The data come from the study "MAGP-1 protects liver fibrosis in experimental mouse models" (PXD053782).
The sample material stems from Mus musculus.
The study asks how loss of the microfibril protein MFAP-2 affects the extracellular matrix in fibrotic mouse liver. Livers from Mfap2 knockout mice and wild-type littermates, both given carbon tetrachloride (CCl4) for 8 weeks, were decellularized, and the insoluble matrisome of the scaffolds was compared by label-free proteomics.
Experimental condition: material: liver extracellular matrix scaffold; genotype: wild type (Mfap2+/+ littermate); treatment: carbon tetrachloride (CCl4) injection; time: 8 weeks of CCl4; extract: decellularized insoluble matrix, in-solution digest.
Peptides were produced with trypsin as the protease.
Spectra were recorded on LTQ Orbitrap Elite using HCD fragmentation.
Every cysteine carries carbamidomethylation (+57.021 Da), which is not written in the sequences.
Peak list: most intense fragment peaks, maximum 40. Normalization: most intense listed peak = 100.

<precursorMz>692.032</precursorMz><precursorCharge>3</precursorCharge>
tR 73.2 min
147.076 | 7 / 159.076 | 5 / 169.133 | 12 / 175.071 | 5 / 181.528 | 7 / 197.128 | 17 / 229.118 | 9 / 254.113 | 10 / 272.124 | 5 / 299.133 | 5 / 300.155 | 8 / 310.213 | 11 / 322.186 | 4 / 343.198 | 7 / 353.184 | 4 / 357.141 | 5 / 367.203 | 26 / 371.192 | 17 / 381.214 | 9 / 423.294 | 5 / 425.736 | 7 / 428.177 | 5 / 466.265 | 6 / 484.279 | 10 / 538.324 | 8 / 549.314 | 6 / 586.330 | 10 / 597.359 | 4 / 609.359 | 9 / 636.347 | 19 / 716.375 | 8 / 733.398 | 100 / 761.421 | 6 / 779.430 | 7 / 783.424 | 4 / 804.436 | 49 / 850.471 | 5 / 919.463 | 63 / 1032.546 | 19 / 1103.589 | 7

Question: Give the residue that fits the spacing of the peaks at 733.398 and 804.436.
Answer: Observed 71.038, residue mass 71.037, matched to alanine (A).

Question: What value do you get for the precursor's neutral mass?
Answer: Using (m/z − 1.00728) × 3, the mass is 2073.074 Da.

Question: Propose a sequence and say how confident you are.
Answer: SSPVIIDASTAIDAPSNLRF
Probability: 0.99

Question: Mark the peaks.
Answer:
147.076,a2
159.076,internal-AS
169.133,internal-PV-CO
175.071,b2
197.128,internal-PV
229.118,internal-ID
254.113,b3-H2O
272.124,b3
299.133,internal-PSN
300.155,internal-IDA
310.213,internal-PVI
322.186,y2
343.198,a4
353.184,b4-H2O
367.203,y6++
371.192,b4
423.294,internal-PVII
466.265,b5-H2O
484.279,b5
538.324,internal-PVIID
549.314,y4
597.359,b6
609.359,internal-PVIIDA
636.347,y5
716.375,y6-NH3
733.398,y6
783.424,b8
804.436,y7
919.463,y8
1032.546,y9
1103.589,y10

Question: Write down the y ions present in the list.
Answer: y2, y4, y5, y6, y7, y8, y9 and y10.

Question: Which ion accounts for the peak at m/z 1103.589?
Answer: That peak, m/z 1103.589, is y10: the last 10 residues (AIDAPSNLRF), charge 1+.

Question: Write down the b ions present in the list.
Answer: b2, b3, b4, b5, b6 and b8.